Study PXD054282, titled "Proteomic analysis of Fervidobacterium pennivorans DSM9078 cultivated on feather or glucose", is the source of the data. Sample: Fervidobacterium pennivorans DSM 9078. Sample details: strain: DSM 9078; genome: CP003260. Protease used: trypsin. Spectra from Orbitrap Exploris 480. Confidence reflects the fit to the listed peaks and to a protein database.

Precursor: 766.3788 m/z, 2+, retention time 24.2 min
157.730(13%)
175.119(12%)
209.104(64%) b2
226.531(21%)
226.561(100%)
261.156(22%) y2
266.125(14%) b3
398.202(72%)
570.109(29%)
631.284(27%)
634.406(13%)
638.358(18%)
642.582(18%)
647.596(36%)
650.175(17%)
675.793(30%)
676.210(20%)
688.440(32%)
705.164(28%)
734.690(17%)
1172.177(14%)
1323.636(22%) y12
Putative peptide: AHGVEAQLSYSQNK
Probability correct: 60%